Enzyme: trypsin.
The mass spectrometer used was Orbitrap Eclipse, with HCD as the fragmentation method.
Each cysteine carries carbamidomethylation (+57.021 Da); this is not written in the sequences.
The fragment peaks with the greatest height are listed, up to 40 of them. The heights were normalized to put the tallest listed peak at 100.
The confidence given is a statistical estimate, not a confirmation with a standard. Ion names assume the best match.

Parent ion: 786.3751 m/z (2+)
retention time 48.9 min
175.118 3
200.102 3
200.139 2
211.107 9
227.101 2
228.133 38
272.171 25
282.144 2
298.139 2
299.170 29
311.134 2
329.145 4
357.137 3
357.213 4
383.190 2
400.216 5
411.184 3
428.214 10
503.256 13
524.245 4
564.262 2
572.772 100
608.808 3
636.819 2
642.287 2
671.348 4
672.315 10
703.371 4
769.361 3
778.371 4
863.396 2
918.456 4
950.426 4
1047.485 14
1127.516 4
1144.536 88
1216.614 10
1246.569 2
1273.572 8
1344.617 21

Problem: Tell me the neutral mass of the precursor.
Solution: Using (m/z − 1.00728) × 2, the mass is 1570.736 Da.

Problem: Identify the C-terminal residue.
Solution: It is arginine (R).

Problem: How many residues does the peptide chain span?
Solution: A total of 15 residues.

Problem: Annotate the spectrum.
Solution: 175.12 = y1 +R; 503.26 = y5; 703.37 = y7 +SL; 863.40 = y8 +C; 950.43 = y9 +S; 1047.49 = y10 +P; 524.25 = y10^2; 1144.54 = y11 +P; 572.77 = y11^2; 1273.57 = y12 +E; 1344.62 = y13 +A; 228.13 = b2 +VQ; 299.17 = b3 +A; 428.21 = b4 +E; 1127.52 = y11-NH3; 564.26 = y11-NH3^2; 211.11 = b2-NH3; 282.14 = b3-NH3; 411.18 = b4-NH3; 200.14 = a2; 400.22 = a4; 200.10 = internal QA; 227.10 = internal EP; 298.14 = internal AEP; 311.13 = internal QAE-H2O; 329.15 = internal QAE; 642.29 = internal PPSCSL

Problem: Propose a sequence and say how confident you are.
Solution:
1. VQAEPPSCSLPSGSR, very high

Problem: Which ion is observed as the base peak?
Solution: It is y11^2 at m/z 572.772: the last 11 residues (PPSCSLPSGSR), charge 2+.

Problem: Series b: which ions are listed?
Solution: b2, b3 and b4.

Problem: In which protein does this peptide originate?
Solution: RNA-binding motif protein, X-linked 2 (Rbmx2, A0A9J7GM65), residues 233 to 247; number of other genes with the same peptide: 2.

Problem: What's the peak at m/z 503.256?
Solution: Peak at m/z 503.256, assigned y5: the last 5 residues (PSGSR), charge 1+.